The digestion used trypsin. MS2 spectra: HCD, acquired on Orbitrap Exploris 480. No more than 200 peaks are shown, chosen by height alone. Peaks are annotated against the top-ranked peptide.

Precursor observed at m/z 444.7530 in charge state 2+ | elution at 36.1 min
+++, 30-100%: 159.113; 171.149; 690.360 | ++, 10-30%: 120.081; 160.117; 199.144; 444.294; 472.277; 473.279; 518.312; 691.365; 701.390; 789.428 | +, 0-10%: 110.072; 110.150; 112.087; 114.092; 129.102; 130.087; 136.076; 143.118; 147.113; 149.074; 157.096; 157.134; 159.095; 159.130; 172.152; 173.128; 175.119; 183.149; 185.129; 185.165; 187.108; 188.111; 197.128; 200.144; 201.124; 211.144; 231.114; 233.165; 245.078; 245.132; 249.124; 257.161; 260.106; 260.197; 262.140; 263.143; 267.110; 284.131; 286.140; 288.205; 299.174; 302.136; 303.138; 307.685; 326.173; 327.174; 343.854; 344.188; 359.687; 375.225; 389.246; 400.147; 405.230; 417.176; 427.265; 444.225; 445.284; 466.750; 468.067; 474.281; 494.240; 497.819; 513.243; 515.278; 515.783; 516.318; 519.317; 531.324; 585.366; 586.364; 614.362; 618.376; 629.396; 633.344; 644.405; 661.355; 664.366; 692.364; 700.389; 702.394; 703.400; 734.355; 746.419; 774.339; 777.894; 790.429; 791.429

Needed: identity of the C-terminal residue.
The residue is arginine (R).

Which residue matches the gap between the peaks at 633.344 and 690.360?
With a residue mass of 57.021, glycine (G) matches the gap of 57.016.

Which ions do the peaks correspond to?
- y1 +R, 175.119
- y3 +MV, 405.230
- y4 +L, 518.312
- y5 +D, 633.344
- y6 +G, 690.360
- y7 +V, 789.428
- b2 +VV, 199.144
- y2-NH3, 257.161
- a2, 171.149
- int(VG-CO), 129.102
- int(VG), 157.096
- int(LM), 245.132
- int(GDL), 286.140
- immonium R-NH3, 112.087
- a2 isotope, 172.152
- y4 isotope, 519.317
- y6 isotope, 691.365
- y6 2nd isotope, 692.364
- y7 isotope, 790.429
- y7 2nd isotope, 791.429

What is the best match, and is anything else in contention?
1. VVGDLMVR	very strong, 99%

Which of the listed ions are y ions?
y1, y3, y4, y5, y6 and y7.

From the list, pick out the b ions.
b2.

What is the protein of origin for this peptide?
FHF complex subunit HOOK interacting protein 2A (Fhip2a, Q8CDM8), residues 696 to 703.

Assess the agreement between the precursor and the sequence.
The mass error is +1.8 ppm, as the calculated m/z is 444.7522.